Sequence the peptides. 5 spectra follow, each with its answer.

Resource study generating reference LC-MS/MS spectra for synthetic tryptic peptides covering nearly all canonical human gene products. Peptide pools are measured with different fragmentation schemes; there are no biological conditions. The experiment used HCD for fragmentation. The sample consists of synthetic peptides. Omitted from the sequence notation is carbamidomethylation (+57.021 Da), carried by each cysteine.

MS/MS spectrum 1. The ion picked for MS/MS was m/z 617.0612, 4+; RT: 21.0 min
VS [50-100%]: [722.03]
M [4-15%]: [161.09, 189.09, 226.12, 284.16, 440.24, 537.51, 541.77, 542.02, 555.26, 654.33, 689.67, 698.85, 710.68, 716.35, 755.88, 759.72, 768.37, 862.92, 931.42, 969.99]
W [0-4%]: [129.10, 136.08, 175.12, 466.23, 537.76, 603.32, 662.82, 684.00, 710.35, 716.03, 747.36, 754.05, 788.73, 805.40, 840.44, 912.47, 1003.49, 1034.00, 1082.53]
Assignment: TSLPQDNTRKPGPAAYNVDQHR
Assignment confidence: almost certain, 99%
Formula: C104H165N35O35
Share of listed intensity explained: 79%
Matched peaks: 722.03: y19^3 | 759.72: y20^3 | 189.09: b2 | 555.26: y4 | 284.16: b3-18 | 969.99: y17^2 | 768.37: y6 | 440.24: y3 | 541.77: y19^4 | 161.09: a2 | 542.02: y19^4 iso1 | 689.67: y18^3 | 654.33: y5 | 931.42: y7 | 226.12: int PQ | 912.47: y16^2 | 175.12: y1 | 1034.00: y18^2 | 136.08: imm Y | 662.82: y12^2 | 840.44: b16-18^2 | 788.73: y21^3 | 1082.53: y19^2 | 466.23: y7^2

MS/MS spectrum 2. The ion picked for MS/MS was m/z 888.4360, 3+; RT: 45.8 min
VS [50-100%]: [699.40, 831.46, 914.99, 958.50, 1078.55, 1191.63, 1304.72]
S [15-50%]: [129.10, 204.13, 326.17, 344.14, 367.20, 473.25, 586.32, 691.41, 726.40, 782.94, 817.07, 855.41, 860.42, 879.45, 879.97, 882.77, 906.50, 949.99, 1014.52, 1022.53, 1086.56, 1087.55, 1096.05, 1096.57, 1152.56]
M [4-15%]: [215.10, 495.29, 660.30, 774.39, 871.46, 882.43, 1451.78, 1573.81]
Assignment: VDEEFQSPFASQSRGYFLFRPR
Assignment confidence: highly likely, 90%
Formula: C122H175N33O35
Share of listed intensity explained: 30%
Matched peaks: 958.50: y16^2 | 914.99: y15^2 | 1022.53: y17^2 | 817.07: y20^3 | 1096.05: y18^2 | 882.77: precursor-17^3 | 949.99: y16-17^2 | 1087.55: y18-17^2 | 855.41: y21^3 | 344.14: b3 | 215.10: b2 | 882.43: precursor-18^3

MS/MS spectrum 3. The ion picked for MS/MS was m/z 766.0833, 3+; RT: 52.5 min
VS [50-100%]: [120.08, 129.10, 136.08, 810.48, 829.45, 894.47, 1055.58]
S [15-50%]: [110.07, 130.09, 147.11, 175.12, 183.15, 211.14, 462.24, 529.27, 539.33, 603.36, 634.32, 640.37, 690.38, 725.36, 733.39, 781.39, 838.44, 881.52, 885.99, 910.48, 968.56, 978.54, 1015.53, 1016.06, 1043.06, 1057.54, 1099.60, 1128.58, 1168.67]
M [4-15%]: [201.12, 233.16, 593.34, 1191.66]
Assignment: GFKETAFLYAISSAGLTHALAK
Assignment confidence: almost certain, 99%
Formula: C107H166N26O30
Share of listed intensity explained: 66%
Matched peaks: 1055.58: y11 | 136.08: imm Y | 129.10: y1-18 | 120.08: imm F | 810.48: y8 | 894.47: b8 | 968.56: y10 | 1128.58: b10 | 781.39: b7 | 881.52: y9 | 1168.67: y12 | 640.37: y6 | 1057.54: b9 | 539.33: y5 | 529.27: b9^2 | 147.11: y1 | 462.24: b4 | 130.09: y1-17 | 634.32: b6 | 110.07: imm H | 201.12: y2-17

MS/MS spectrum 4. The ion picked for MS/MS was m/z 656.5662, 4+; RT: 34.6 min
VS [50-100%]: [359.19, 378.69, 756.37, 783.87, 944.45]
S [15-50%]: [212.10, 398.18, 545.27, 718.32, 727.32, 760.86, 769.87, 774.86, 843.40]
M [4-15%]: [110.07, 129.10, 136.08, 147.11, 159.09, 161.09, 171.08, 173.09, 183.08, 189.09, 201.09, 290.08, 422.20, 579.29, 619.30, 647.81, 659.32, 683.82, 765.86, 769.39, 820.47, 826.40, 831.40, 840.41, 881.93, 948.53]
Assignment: EAECEQKIHSPSGLITSPNWPDK
Assignment confidence: highly likely, 90%
Formula: C113H175N31O39S
Share of listed intensity explained: 81%
Matched peaks: 756.37: y6 | 944.45: y8 | 783.87: b14^2 | 378.69: y6^2 | 359.19: y3 | 843.40: y7 | 774.86: b14-18^2 | 545.27: y4 | 727.32: b13^2 | 212.10: int PN | 718.32: b13-18^2 | 398.18: int PNW | 659.32: y5 | 129.10: y1-18 | 840.41: b15^2 | 147.11: y1 | 159.09: imm W | 422.20: y7^2 | 290.08: int EC | 173.09: a2 | 881.93: b16-18^2 | 201.09: b2 | 831.40: b15-18^2 | 171.08: int TS-18 | 110.07: imm H | 183.08: b2-18 | 189.09: int TS | 161.09: int TS-28

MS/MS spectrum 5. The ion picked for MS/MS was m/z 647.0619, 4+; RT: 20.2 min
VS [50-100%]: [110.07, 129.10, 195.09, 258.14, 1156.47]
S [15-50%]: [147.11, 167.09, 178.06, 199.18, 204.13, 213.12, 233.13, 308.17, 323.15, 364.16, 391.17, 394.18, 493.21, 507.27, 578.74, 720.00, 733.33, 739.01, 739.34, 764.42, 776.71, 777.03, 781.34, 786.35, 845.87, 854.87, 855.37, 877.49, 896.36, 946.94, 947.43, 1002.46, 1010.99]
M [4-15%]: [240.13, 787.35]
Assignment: SGLIGHQAIHTGEKPYDCKECGK
Assignment confidence: almost certain, 99%
Formula: C109H173N33O36S2
Share of listed intensity explained: 81%
Matched peaks: 129.10: y1-18 | 258.14: b3 | 110.07: imm H | 1156.47: y9 | 195.09: int GH | 364.16: y3 | 781.34: y6 | 578.74: y9^2 | 896.36: y7 | 855.37: y14^2 iso1 | 786.35: y13^2 | 493.21: y4 | 1002.46: y17-17^2 | 764.42: b8 | 391.17: y6^2 | 739.01: y19^3 | 323.15: int GHQ | 204.13: y2 | 394.18: int GHQA | 877.49: b9 | 308.17: int IGH | 776.71: y20^3 | 946.94: y16^2 | 845.87: y14-18^2 | 167.09: int GH-28 | 720.00: y18^3 | 854.87: y14^2 | 147.11: y1 | 240.13: b3-18